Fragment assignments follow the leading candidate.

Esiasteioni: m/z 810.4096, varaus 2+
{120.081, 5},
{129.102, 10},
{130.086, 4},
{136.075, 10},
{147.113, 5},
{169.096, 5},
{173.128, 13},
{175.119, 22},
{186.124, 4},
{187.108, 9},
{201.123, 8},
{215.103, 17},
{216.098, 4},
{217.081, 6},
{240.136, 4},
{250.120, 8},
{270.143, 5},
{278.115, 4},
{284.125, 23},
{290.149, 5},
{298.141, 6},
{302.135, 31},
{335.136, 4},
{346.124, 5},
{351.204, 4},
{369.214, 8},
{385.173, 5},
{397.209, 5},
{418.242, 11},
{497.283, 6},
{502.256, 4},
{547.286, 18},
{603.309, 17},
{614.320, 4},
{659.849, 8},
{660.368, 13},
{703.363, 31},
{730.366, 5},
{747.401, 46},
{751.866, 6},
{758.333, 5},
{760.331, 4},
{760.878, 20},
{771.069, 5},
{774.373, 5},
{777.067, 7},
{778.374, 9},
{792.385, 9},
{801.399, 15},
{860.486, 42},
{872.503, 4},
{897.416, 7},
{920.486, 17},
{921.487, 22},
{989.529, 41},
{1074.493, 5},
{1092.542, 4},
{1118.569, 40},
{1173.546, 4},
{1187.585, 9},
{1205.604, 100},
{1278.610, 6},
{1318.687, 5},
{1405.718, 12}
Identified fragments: 175.12 y1+ +R, 290.15 y2+ +D, 418.24 y3+ +K, 547.29 y4+ +E, 660.37 y5+ +I, 747.40 y6+ +S, 860.49 y7+ +L, 989.53 y8+ +E, 1118.57 y9+ +E, 1205.60 y10+ +S, 603.31 y10++, 1318.69 y11+ +L, 659.85 y11++, 1405.72 y12+ +S, 703.36 y12++, 760.88 y13++ +D, 215.10 b2+ +VD, 302.14 b3+ +S, 502.26 b5+ +LS, 760.33 b7+ +EE, 1187.59 y10-H2O+, 751.87 y13-H2O++, 284.13 b3-H2O+, 397.21 b4-H2O+, 187.11 a2+, 801.40 precursor-H2O++, 173.13 internal-SL-CO, 201.12 internal-SL, 217.08 internal-SE, 346.12 internal-SEE
First choice: VDSLSEELSIEKDR (99%)
Modified residues: none
Molecular formula: C67H114N18O28
Calculated monoisotopic mass: 1618.8050 Da
Precursor mass error: -0.2 ppm
Cleavages seen: 13 of 13
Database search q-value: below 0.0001
Protein's organism: Pisum sativum
Order not shown by the fragments: none

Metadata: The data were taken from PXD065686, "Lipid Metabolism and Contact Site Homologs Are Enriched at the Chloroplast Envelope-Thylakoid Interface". This sample is of Lathyrus oleraceus origin. The sample: material: chloroplast membrane fraction; extract: sucrose gradient membrane fraction, in-gel tryptic digest. Digestion enzyme: trypsin. MS used: Orbitrap Eclipse.